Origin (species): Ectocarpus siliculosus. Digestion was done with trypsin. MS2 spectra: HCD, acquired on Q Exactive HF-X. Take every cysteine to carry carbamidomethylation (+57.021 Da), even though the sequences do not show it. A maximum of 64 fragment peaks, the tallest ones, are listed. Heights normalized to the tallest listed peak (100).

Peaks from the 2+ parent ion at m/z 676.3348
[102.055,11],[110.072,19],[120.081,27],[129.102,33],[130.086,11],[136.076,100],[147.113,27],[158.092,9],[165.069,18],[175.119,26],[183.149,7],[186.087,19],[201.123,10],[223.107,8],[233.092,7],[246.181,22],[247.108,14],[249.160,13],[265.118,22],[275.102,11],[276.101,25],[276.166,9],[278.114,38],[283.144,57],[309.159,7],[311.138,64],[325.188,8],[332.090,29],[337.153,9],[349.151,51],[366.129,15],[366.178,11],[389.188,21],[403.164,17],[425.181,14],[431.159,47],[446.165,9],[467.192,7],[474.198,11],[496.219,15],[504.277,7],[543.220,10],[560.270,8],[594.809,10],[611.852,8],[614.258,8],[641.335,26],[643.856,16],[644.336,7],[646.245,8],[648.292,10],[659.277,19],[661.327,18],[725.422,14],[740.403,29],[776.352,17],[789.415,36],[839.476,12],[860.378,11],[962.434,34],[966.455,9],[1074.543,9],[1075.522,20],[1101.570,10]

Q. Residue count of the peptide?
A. 11 residues.

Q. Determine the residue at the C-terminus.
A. R, that is, arginine.

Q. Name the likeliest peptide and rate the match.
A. YSDFVVHEVTR
How sure: 99%
Next best: none close

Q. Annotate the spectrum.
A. Imm-E 102.055, Imm-H 110.072, Imm-F 120.081, Imm-Y 136.076, y1-NH3 158.092, y1 175.119, a2 223.107, b2-H2O 233.092, y2 276.166, b3 366.129, VHE internal 366.178, y4 504.277, y10 2+ 594.809, y5 641.335, y6 740.403, y7 839.476, y9 1101.570
Probable co-eluting peptide: M(ox)QIWDTAGQER (2+, m/z 675.81): b2 276.101, y6 661.327, y7 776.352, y8 962.434, y9 1075.522